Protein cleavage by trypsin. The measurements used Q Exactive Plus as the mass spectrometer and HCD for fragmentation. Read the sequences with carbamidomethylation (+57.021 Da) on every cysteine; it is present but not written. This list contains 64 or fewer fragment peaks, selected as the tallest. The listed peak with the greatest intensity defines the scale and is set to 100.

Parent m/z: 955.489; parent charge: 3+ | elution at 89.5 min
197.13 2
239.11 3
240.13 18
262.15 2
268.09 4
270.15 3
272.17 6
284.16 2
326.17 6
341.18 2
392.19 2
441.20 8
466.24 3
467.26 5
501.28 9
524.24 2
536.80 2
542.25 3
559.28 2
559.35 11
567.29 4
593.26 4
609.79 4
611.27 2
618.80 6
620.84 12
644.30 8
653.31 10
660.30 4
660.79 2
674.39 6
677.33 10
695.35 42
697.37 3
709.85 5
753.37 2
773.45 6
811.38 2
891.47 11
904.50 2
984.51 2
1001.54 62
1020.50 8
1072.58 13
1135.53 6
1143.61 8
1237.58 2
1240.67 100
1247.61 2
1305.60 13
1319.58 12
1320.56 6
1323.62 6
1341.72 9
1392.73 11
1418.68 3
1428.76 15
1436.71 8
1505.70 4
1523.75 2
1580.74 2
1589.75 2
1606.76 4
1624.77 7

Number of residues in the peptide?
Number of residues: 27.

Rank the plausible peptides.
{"HTLNTQPVEDTSLSTPAAPMVDSLIAR": "very high"}

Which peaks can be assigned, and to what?
y12 = 1240.67, y9 = 1001.54, b6 = 695.35, PAA internal = 240.13, y14 = 1428.76, b12-H2O = 1305.60, y10 = 1072.58, y12++ = 620.84, b8 = 891.47, y5 = 559.35, b6-H2O = 677.33, b12-H2O++ = 653.31, y9++ = 501.28, y13 = 1341.72, b13 = 1436.71, PVED internal = 441.20, b9 = 1020.50, y11 = 1143.61, b15 = 1624.77, b10 = 1135.53, PVE internal = 326.17, y6 = 674.39, b11++ = 618.80, y7 = 773.45, b12 = 1323.62, b13-H2O++ = 709.85, b15-H2O = 1606.76, b5 = 567.29, b11-H2O++ = 609.79, b14-H2O = 1505.70, TPA internal = 270.15, b2 = 239.11, b13-H2O = 1418.68, b4 = 466.24, PVEDT internal = 542.25, b14-H2O++ = 753.37, b14 = 1523.75, y10++ = 536.80, PV internal = 197.13, TPAA internal = 341.18, b10-H2O++ = 559.28, y8 = 904.50, y9-NH3 = 984.51

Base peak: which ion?
The m/z 1240.67 peak is y12, meaning the last 12 residues (PAAPMVDSLIAR), charge 1+.

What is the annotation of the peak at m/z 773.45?
m/z 773.45 corresponds to y7, i.e. the last 7 residues (VDSLIAR), charge 1+.

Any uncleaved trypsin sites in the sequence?
None present.